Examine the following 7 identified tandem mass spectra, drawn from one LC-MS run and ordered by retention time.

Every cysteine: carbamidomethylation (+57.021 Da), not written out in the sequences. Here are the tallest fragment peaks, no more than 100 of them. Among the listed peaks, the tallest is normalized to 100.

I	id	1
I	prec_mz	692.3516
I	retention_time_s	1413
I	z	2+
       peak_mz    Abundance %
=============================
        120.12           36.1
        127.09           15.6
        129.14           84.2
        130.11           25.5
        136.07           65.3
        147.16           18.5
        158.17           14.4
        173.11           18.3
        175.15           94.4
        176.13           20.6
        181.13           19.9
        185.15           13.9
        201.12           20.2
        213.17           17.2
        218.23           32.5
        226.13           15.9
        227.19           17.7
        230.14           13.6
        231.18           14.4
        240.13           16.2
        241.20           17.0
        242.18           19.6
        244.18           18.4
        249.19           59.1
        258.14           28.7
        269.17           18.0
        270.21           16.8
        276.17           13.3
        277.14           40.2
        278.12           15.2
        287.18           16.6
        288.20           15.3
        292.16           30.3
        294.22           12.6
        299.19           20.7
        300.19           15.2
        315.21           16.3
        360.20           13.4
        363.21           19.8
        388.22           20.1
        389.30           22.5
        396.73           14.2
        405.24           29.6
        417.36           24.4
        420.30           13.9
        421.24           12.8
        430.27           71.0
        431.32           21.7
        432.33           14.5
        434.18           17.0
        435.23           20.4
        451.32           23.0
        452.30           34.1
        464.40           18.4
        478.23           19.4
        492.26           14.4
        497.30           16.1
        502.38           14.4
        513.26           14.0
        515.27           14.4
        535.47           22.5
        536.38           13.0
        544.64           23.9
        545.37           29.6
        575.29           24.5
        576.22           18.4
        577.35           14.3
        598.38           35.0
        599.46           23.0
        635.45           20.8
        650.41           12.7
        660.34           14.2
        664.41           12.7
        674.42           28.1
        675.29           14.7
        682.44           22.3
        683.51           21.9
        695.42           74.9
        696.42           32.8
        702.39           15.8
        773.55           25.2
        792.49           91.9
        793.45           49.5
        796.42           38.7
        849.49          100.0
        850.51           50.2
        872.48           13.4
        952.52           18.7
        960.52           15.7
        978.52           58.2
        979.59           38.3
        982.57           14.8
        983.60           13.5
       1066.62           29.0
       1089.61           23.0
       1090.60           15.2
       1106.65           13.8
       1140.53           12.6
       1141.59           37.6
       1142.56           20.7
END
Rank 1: IYQEGPPPAPDAK with an M+1 precursor
Assignment confidence: very high, 99%
Alternatives: none
Theoretical neutral mass: 1381.6878 Da | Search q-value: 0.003
Matched peaks: 849.49 y9 | 792.49 y8 | 129.14 y1-H2O | 695.42 y7 | 430.27 y4 | 136.07 imm. Y | 249.19 a2 | 978.52 y10 | 850.51 y9 M+1 | 793.45 y8 M+1 | 277.14 b2 | 979.59 y10 M+1 | 598.38 y6 | 696.42 y7 M+1 | 218.23 y2 | 405.24 b3 | 1089.61 y11-NH3 | 431.32 y4 M+1 | 635.45 y12^2+ | 201.12 y2-NH3 | 388.22 b3-NH3 | 147.16 y1 | 315.21 y3-H2O | 960.52 y10-H2O | 1090.60 y11-NH3 M+1 | 396.73 y8^2+ | 1106.65 y11

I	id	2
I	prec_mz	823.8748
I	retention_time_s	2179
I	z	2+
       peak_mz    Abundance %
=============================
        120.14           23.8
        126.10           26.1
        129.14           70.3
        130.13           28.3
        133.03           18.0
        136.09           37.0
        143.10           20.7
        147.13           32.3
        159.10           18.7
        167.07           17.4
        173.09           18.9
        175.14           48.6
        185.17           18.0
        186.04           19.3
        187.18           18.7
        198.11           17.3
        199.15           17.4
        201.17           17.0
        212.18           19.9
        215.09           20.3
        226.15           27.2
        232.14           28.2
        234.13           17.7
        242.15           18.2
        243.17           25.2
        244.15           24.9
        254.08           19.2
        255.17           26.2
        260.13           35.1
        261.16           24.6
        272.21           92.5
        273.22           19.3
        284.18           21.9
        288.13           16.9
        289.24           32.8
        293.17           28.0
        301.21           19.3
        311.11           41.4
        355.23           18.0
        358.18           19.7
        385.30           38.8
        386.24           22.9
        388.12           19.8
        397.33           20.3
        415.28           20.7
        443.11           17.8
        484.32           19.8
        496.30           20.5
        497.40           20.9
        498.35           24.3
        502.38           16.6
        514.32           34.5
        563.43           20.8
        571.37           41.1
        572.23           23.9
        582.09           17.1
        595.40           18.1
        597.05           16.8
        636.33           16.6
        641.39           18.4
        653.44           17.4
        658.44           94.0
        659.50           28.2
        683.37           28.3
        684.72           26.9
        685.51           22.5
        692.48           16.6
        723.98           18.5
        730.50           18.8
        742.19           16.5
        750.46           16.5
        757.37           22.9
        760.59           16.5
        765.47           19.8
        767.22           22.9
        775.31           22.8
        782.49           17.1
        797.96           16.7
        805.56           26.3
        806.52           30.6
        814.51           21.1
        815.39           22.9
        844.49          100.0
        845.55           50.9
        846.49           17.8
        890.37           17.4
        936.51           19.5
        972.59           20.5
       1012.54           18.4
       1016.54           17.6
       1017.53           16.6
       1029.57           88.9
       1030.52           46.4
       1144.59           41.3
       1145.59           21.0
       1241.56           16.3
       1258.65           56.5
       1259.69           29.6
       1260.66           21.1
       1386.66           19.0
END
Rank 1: VCQNDGQWSGELPR with an M+1 precursor
Assignment confidence: very high, 99%
Alternatives: none
Theoretical neutral mass: 1644.7315 Da | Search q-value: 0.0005
Matched peaks: 844.49 y7 | 658.44 y6 | 272.21 y2 | 1029.57 y9 | 1258.65 y11 | 845.55 y7 M+1 | 175.14 y1 | 1030.52 y9 M+1 | 1144.59 y10 | 571.37 y5 | 385.30 y3 | 260.13 b2 | 514.32 y4 | 1259.69 y11 M+1 | 659.50 y6 M+1 | 232.14 a2 | 255.17 y2-NH3 | 814.51 parent-H2O^2+ | 1145.59 y10 M+1 | 496.30 y4-H2O | 972.59 y8 | 484.32 b4-H2O | 388.12 b3 | 1386.66 y12 | 159.10 imm. W | 641.39 y6-NH3 | 1012.54 y9-NH3 | 242.15 b2-H2O | 502.38 b4 | 1241.56 y11-NH3

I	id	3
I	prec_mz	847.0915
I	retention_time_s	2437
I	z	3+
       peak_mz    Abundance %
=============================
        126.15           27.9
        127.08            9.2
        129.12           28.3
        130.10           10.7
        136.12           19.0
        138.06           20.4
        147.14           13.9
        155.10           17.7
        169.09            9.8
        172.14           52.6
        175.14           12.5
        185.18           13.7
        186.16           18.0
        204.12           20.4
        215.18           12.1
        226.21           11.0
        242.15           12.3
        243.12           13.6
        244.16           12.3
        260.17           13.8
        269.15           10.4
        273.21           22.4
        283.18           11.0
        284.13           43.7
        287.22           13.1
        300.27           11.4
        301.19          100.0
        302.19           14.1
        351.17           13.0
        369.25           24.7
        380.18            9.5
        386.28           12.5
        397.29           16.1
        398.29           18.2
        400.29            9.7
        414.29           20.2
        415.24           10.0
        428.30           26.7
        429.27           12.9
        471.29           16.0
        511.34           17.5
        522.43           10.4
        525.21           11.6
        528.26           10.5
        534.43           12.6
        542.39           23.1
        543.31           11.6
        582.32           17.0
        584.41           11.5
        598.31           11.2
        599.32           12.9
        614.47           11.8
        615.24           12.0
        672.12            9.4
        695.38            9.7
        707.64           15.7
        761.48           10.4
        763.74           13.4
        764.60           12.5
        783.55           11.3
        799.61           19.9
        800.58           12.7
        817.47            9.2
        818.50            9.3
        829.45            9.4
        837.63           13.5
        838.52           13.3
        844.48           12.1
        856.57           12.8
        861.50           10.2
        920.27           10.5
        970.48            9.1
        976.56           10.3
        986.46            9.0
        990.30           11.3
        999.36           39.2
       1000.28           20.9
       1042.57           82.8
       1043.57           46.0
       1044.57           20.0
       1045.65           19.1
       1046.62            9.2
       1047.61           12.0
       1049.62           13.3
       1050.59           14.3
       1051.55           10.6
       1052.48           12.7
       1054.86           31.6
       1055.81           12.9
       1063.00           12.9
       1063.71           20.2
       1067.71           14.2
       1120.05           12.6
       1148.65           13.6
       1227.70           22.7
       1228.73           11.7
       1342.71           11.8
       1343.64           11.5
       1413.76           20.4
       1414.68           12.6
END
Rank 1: GNEIQGTQLAIADGKPQCDNPALK with an M+1 precursor
Assignment confidence: high, 95%
Alternatives: none
Theoretical neutral mass: 2537.2544 Da | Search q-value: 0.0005
Matched peaks: 301.19 b3 | 1042.57 y9 | 172.14 b2 | 1043.57 y9 M+1 | 284.13 b3-NH3 | 999.36 y19^2+ or b19^2+ | 428.30 y4 | 542.39 y5 | 1227.70 y11 | 273.21 a3 | 1413.76 y13 | 414.29 b4 | 799.61 y15^2+ | 155.10 b2-NH3 | 582.32 b6-NH3 | 707.64 y13^2+ | 147.14 y1 | 260.17 y2 | 599.32 b6 | 1414.68 y13 M+1 | 386.28 a4 | 1342.71 y12 | 1228.73 y11 M+1 | 1343.64 y12 M+1 | 283.18 b3-H2O | 920.27 y17^2+ | 861.50 b17^2+ | 672.12 y12^2+ | 817.47 y7 | 970.48 y18^2+

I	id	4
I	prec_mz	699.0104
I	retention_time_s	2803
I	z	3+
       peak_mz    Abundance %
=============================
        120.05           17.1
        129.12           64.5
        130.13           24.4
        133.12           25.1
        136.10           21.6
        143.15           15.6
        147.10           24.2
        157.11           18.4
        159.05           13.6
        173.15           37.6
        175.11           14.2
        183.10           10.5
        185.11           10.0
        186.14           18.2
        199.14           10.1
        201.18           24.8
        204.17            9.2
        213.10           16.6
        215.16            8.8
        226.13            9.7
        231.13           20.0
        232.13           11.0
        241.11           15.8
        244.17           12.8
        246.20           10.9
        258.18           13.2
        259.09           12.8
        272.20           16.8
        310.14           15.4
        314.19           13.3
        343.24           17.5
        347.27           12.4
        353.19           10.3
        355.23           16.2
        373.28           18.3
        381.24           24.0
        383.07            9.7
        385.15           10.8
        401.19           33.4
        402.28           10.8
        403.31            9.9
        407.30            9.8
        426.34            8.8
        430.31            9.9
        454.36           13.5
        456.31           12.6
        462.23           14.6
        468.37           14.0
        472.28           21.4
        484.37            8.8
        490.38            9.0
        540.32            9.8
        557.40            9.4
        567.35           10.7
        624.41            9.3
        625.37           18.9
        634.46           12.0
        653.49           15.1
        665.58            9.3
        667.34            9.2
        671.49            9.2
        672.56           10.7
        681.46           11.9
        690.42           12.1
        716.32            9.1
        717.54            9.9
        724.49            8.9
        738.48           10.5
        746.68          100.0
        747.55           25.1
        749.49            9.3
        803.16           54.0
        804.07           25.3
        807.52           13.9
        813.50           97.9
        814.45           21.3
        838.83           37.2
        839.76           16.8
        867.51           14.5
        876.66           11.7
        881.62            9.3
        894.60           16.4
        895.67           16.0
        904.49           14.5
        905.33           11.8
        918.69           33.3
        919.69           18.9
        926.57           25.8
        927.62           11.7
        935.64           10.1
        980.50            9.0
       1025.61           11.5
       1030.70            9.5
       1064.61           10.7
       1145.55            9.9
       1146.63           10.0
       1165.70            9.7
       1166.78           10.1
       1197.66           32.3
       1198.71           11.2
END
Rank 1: EECALGERPLSQVYDTVK with an M+1 precursor
Assignment confidence: very high, 99%
Alternatives: none
Theoretical neutral mass: 2093.0099 Da | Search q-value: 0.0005
Matched peaks: 746.68 y13^2+ | 129.12 y1-H2O | 803.16 y14^2+ | 838.83 y15^2+ | 401.19 b3-H2O | 918.69 y16^2+ | 147.10 y1 | 136.10 imm. Y | 231.13 a2 | 625.37 y5 | 241.11 b2-H2O | 653.49 y11^2+ | 462.23 y4 | 347.27 y3 | 246.20 y2 | 402.28 b3-H2O M+1 | 724.49 y6

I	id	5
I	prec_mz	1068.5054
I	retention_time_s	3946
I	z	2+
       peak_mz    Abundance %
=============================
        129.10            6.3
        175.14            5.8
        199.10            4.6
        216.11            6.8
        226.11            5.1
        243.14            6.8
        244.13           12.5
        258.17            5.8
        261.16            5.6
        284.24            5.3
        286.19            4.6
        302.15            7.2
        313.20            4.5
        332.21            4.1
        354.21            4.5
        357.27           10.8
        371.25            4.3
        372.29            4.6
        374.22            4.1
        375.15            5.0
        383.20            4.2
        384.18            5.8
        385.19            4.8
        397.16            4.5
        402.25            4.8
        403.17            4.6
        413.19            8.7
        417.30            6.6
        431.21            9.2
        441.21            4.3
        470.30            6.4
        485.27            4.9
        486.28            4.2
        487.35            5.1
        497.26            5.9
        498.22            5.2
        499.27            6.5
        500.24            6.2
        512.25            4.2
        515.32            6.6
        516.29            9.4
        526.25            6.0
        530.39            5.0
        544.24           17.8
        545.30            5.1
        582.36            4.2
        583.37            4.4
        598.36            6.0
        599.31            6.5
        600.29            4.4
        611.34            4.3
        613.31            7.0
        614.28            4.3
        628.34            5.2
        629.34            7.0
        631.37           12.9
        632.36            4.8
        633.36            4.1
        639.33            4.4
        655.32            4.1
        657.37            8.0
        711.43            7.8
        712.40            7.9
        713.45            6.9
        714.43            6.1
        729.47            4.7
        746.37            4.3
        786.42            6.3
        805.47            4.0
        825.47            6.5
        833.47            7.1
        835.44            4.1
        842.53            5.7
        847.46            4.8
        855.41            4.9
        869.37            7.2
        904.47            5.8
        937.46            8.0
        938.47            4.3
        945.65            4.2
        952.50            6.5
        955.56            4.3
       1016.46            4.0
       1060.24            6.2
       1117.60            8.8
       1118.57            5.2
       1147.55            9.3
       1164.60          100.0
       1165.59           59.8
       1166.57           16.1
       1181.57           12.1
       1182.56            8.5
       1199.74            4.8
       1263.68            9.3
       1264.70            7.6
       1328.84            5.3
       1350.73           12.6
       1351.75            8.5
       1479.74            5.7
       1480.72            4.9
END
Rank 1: N[Deamidated]GEELLESVPYASDTIQNR
Assignment confidence: very high, 98%
Alternatives: none
Theoretical neutral mass: 2135.0019 Da | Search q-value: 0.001
Matched peaks: 1164.60 y10 | 1165.59 y10 M+1 | 544.24 b5 | 631.37 y5 | 1350.73 y12 | 516.29 a5 | 1147.55 y10-NH3 | 1263.68 y11 | 431.21 b4 | 413.19 b4-H2O | 1351.75 y12 M+1 | 657.37 b6 | 1264.70 y11 M+1 | 302.15 b3 | 833.47 y7 | 629.34 a6 | 417.30 y3 | 786.42 b7 | 526.25 b5-H2O | 904.47 y8 | 175.14 y1 | 1479.74 y13 | 545.30 b5 M+1 | 530.39 y4 | 1480.72 y13 M+1 | 855.41 b8-H2O | 729.47 y6-NH3 | 639.33 b6-H2O | 746.37 y6 | 955.56 b9-NH3

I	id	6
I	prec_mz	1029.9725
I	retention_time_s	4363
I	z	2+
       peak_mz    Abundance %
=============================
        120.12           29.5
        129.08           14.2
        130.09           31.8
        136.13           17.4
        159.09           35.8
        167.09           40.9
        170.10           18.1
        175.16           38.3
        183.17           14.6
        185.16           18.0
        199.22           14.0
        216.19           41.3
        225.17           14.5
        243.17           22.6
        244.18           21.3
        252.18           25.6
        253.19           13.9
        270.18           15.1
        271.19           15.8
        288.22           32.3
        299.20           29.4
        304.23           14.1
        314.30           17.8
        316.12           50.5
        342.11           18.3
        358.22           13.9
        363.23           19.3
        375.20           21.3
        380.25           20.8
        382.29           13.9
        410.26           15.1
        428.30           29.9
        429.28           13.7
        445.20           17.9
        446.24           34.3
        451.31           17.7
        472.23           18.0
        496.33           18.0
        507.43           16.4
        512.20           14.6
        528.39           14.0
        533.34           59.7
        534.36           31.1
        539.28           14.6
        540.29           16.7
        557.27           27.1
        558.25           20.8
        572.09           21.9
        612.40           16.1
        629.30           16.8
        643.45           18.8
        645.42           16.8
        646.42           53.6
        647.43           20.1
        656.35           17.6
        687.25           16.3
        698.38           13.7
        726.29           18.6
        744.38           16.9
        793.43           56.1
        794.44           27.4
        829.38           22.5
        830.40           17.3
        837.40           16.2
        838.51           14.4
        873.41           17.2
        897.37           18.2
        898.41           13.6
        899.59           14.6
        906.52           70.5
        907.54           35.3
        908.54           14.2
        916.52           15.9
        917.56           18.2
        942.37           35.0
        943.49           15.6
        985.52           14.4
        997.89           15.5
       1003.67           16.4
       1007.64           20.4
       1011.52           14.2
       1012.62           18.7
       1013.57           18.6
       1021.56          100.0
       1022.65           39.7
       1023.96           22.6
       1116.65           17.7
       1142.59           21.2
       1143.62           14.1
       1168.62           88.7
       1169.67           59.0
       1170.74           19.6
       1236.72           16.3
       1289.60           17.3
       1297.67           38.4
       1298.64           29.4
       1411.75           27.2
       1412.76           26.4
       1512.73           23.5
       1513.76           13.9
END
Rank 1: WEETTNEFDLFLSAAER with an M+1 precursor
Assignment confidence: high, 90%
Alternatives: WEETTN[Deamidated]EFDLFLSAAER (very low, 10%)
Deamidation and a 13C precursor both add about 1 Da.
Theoretical neutral mass: 2056.9378 Da | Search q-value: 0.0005
Matched peaks under the best match: 1021.56 y9 | 1168.62 y10 | 906.52 y8 | 533.34 y5 | 1169.67 y10 M+1 | 793.43 y7 | 646.42 y6 | 316.12 b2 | 1022.65 y9 M+1 | 1297.67 y11 | 175.16 y1 | 907.54 y8 M+1 | 446.24 y4 | 288.22 a2 | 428.30 y4-H2O | 120.12 imm. F | 1298.64 y11 M+1 | 794.44 y7 M+1 | 1411.75 y12 | 1412.76 y12 M+1 | 1512.73 y13 | 375.20 y3 | 445.20 b3 | 873.41 b7-NH3 | 744.38 b6-NH3 | 629.30 b5-H2O | 304.23 y2 | 358.22 y3-NH3 | 1513.76 y13 M+1

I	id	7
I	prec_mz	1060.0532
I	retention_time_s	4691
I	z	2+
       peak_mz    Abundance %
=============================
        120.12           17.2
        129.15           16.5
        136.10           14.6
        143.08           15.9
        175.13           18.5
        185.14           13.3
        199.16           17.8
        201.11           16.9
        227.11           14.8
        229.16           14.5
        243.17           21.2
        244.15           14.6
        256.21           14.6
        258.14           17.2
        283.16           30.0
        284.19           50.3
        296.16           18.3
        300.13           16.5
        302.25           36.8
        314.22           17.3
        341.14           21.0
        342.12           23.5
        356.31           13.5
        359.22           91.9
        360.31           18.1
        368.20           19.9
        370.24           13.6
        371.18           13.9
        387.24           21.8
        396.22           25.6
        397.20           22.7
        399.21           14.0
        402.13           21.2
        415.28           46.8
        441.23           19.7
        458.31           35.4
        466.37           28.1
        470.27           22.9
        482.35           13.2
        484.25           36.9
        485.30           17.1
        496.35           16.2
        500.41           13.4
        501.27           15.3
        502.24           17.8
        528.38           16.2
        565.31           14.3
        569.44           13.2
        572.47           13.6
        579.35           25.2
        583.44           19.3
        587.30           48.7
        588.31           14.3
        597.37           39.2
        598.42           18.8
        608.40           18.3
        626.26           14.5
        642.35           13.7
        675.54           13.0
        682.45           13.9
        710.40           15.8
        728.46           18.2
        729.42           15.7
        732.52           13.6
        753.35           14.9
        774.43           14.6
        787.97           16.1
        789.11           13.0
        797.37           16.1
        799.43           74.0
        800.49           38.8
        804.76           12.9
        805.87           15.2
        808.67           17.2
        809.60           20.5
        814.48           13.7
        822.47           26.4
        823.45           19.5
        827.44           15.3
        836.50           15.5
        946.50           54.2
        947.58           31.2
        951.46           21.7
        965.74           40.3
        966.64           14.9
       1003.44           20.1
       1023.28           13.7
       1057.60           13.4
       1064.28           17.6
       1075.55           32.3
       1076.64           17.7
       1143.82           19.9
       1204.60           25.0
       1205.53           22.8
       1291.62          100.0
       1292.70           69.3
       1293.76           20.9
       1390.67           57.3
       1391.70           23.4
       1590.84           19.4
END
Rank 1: TSLILSLVSEEFPDEVPSR with an M+1 precursor
Assignment confidence: very high, 99%
Alternatives: none
Theoretical neutral mass: 2117.0892 Da | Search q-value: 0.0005
Matched peaks: 1291.62 y11 | 359.22 y3 | 799.43 y7 | 1292.70 y11 M+1 | 1390.67 y12 | 946.50 y8 | 284.19 b3-H2O | 587.30 y5 | 415.28 b4 | 965.74 y17^2+ | 597.37 b6-H2O | 800.49 y7 M+1 | 302.25 b3 | 458.31 y4 | 1075.55 y9 | 947.58 y8 M+1 | 1204.60 y10 | 1391.70 y12 M+1 | 1205.53 y10 M+1 | 387.24 a4 | 809.60 b8-H2O | 441.23 y4-NH3 | 1590.84 y14 | 598.42 b6-H2O M+1 | 175.13 y1 | 728.46 b7 | 360.31 y3 M+1 | 1076.64 y9 M+1 | 120.12 imm. F | 528.38 b5 | 710.40 b7-H2O | 827.44 b8 | 588.31 y5 M+1 | 500.41 a5

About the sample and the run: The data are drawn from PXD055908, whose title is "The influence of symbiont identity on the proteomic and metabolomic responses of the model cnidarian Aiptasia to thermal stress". The sample is from Exaiptasia diaphana. Sample conditions: material: host tissue fraction (symbionts removed). Proteins were cut into peptides with trypsin. The instrument in this experiment was Orbitrap Fusion Lumos; ions were fragmented by HCD. MS2 resolution: low (0.5 m/z tolerance).